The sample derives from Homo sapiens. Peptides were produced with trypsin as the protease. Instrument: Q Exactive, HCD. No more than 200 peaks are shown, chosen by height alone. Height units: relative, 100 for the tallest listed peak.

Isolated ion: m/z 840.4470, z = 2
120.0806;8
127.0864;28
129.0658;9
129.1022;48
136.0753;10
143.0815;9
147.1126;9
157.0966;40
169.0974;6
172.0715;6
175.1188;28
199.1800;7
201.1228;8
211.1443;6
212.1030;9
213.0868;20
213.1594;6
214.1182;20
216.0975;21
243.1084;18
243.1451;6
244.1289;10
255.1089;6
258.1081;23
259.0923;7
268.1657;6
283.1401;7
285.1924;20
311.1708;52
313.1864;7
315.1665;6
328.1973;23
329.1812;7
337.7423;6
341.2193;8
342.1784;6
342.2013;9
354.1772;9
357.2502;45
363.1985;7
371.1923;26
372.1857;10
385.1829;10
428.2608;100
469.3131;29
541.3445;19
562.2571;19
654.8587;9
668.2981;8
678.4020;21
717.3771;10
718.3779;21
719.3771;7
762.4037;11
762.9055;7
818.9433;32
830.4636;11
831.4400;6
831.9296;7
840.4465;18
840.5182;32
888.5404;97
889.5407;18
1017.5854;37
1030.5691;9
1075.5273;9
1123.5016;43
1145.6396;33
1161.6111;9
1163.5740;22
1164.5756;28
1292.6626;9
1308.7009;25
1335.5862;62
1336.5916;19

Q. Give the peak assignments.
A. 175.1188 y1, 428.2608 y4, 541.3445 y5, 678.4020 y6, 888.5404 y8, 1017.5854 y9, 1145.6396 y10, 1308.7009 y11, 654.8587 y11(2+), 762.4037 y13(2+), 157.0966 b1, 244.1289 b2, 372.1857 b3, 354.1772 b3-18, 129.1022 a1, 831.4400 parent-18(2+), 831.9296 parent-17(2+), 840.4465 parent(2+), 268.1657 internal LPG, 136.0753 imm Y, 762.9055 y13(2+) 13C, 889.5407 y8 13C

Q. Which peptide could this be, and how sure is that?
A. (carb)-LSQYQEPLHLPGVR (0.85)